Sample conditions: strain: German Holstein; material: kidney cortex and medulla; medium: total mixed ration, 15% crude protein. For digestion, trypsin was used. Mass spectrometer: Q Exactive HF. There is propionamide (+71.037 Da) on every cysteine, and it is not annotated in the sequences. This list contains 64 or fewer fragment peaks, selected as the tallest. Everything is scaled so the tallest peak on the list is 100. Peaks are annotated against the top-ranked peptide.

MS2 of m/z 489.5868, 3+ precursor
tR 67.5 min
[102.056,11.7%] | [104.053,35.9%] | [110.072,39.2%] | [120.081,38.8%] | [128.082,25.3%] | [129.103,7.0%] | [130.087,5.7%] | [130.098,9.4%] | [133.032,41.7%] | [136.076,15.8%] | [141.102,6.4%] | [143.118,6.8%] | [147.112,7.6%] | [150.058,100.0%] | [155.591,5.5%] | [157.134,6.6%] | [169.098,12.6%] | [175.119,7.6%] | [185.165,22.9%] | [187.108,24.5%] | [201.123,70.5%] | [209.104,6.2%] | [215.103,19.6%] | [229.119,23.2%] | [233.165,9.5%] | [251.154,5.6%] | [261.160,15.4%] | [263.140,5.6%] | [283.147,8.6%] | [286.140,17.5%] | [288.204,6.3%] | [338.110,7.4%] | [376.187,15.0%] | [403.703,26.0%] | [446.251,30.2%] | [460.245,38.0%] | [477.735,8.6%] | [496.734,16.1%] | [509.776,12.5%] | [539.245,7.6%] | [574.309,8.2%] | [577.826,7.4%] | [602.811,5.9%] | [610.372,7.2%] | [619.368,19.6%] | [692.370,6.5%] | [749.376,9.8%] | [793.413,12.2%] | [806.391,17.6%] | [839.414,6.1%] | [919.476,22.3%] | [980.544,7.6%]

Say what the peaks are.
E immonium at 102.056; M immonium at 104.053; H immonium at 110.072; F immonium at 120.081; y1 at 150.058; a2 at 185.165; int(VE-CO) at 201.123; int(VE) at 229.119; y2 at 263.140; int(VEG) at 286.140; b7++ at 403.703; b8++ at 460.245; b9++ at 509.776; b10++ at 574.309; b11++ at 602.811; b6 at 749.376; b7 at 806.391; b8 at 919.476

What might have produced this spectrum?
1. VIHDHFGIVEGLM: almost certain